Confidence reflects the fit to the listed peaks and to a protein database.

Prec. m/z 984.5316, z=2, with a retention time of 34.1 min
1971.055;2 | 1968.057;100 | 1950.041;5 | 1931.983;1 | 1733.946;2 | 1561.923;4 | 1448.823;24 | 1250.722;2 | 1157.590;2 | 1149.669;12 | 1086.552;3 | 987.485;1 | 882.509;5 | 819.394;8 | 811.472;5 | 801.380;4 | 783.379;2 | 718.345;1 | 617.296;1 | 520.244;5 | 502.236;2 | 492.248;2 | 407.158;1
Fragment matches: [(811.47, "y7"), (882.51, "y8 +A"), (1149.67, "y11 +PAV"), (1250.72, "y12 +T"), (1448.82, "y14 +PT"), (1733.95, "y17 +GDL"), (407.16, "b4"), (520.24, "b5 +L"), (617.30, "b6 +P"), (718.35, "b7 +T"), (819.39, "b8 +T"), (987.49, "b10 +PA"), (1086.55, "b11 +V"), (1157.59, "b12 +A"), (502.24, "b5-H2O"), (801.38, "b8-H2O"), (492.25, "a5"), (1968.06, "parent")]
Match: SFGDLPTTPAVAPTLEPVR
Confidence: very strong, 99%
PTMs: none | Formula: C89H142N22O28 | Error: +6.2 ppm | Intensity explained: 93% | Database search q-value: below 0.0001 | Order not fixed by the main ion series: S1-F2, G3-D4, P9-A10, P13-R19

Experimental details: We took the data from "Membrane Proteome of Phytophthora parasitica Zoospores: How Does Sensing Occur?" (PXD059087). Sample organism: Phytophthora nicotianae. Sample details: material: zoospore flagella membrane fraction; time: zoospore stage; medium: V8 liquid medium, then 2% water agar for 7 days, zoospores released in water; extract: membrane-enriched (Mem-PER), SDS-PAGE gel band in-gel tryptic digest. The proteins underwent trypsin digestion. Which instrument? timsTOF Pro.